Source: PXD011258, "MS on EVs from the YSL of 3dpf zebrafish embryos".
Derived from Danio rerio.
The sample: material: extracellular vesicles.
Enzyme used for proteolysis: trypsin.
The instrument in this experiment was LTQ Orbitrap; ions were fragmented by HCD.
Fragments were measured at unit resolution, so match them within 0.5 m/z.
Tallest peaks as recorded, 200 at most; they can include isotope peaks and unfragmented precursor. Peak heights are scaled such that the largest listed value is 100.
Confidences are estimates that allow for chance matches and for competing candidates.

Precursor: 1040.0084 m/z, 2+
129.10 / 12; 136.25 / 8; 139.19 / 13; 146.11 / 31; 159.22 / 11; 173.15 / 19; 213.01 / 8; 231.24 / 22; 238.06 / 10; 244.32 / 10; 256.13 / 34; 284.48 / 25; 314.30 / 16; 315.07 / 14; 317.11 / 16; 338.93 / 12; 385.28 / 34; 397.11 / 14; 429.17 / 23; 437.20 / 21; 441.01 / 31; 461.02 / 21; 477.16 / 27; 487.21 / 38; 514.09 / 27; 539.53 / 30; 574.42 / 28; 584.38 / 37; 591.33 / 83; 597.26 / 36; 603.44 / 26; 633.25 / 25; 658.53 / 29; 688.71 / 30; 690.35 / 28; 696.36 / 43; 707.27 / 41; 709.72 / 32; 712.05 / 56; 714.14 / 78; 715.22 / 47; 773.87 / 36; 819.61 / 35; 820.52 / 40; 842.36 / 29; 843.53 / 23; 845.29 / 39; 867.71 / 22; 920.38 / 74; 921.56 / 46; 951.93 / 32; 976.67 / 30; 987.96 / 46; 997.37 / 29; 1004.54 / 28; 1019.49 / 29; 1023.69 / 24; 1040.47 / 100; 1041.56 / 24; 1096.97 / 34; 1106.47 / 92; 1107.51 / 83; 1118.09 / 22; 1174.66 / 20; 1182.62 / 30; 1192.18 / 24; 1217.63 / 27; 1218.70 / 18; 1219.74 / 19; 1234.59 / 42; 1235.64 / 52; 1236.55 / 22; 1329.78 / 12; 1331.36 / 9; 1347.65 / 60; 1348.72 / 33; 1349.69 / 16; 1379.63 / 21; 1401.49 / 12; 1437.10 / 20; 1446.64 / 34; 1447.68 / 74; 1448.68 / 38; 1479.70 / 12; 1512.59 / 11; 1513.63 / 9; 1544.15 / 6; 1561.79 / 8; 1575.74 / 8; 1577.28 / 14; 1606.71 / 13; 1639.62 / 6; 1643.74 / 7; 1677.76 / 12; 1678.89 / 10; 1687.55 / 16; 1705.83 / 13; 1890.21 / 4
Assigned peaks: 477.16 is y4+, 591.33 is y5+ +N, 690.35 is y6+ +V, 920.38 is y8+ +TE, 1019.49 is y9+ +V, 1106.47 is y10+ +S, 1234.59 is y11+ +Q, 1347.65 is y12+ +L, 1446.64 is y13+ +V, 1575.74 is y14+ +E, 173.15 is b2+ +TA, 633.25 is b6+, 845.29 is b8+ +VL, 129.10 is y1-H2O+, 1217.63 is y11-NH3+, 256.13 is b3-H2O+, 921.56 is y8+ isotope, 1218.70 is y11-NH3+ isotope, 1348.72 is y12+ isotope
Interpretation: TATETEVLQSVTEVNENSK, almost certain, 99%
Elemental formula: C85H143N23O37
Monoisotopic mass: 2078.0015 Da
Precursor error: +0.3 ppm
Share of listed intensity explained: 26%
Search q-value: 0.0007
Protein's organism: Danio rerio
Precursor neutral mass: 2078.002 Da
Specificity: one end was not made by the enzyme